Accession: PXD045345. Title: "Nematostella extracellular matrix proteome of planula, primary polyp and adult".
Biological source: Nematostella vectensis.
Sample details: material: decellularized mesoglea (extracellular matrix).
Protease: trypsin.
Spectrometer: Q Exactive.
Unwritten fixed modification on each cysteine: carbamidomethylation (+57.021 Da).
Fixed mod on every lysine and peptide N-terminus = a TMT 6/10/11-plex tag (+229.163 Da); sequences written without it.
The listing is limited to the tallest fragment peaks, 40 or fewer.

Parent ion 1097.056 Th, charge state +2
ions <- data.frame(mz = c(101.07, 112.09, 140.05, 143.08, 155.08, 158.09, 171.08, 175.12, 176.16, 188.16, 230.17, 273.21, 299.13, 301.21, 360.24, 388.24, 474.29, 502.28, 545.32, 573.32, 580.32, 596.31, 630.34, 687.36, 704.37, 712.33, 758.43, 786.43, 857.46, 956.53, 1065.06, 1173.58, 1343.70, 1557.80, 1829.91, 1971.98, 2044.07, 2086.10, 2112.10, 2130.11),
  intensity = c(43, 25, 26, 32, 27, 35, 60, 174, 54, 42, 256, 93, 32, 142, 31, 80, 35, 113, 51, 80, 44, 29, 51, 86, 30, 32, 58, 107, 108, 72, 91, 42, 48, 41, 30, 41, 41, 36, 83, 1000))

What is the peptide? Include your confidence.
ASNAGGVAVSGLEM(+15.99)SQNSLR
Confidence in the match: 99%

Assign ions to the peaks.
immonium Q 101.07; immonium R-NH3 112.09; y1-NH3 158.09; y1 175.12; intact tag 230.17; a1 273.21; b1 301.21; a2 360.24; b2 388.24; a3 474.29; b3 502.28; a4 545.32; b4 573.32; b5 630.34; b6 687.36; y6 704.37; a7 758.43; b7 786.43; b8 857.46; b9 956.53; precursor-CH4SO++ 1065.06; y11-CH4SO 1173.58

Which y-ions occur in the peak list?
y1 and y6.

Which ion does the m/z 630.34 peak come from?
Peak m/z 630.34 -> b5: the first 5 residues (ASNAG), charge 1+.

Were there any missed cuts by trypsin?
No missed cleavages.

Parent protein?
Glutamate dehydrogenase (NEMVEDRAFT_v1g227888, A7RFX2), residues 377 to 396 (not unique: other genes encoding it, 2).